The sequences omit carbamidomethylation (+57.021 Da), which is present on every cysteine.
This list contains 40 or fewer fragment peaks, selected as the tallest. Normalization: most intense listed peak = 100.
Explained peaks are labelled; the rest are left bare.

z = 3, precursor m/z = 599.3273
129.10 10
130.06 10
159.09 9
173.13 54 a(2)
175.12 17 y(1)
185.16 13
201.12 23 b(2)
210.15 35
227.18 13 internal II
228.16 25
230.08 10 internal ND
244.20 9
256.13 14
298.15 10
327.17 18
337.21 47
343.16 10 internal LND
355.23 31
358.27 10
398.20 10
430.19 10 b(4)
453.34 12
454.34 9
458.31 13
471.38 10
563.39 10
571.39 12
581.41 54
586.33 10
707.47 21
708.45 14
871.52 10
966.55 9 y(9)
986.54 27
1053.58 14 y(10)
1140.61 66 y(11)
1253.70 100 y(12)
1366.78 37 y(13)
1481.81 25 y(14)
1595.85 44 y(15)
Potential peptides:
- SLNDIISSGLSSPRPPR (more likely than not, 70%)
- SINDIISSGLSSPRPPR (less likely, 25%)
These differ only by I and L, which have the same mass.
Observed mass: 1794.960 Da
Further peaks fit a co-eluting peptide: VIDYHIGLLR [z=2] - 458.31 = y(4), 571.39 = y(5), 708.45 = y(6), 871.52 = y(7), 986.54 = y(8)

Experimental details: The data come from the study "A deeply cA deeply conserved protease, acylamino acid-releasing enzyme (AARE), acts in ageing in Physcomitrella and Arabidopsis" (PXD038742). The study examines the role of acylamino acid-releasing enzymes (AARE), proteases acting on oxidized proteins, in plant ageing in the moss Physcomitrella and in Arabidopsis. Proteomics here covers immunoprecipitations of Citrine-tagged PpAARE isoforms from Physcomitrella protonema to identify the tagged protein and its interaction partners, including other AARE isoforms. Sample details: organism: Physcomitrella patens. The protein sample was treated with trypsin for digestion. Measured on Q Exactive.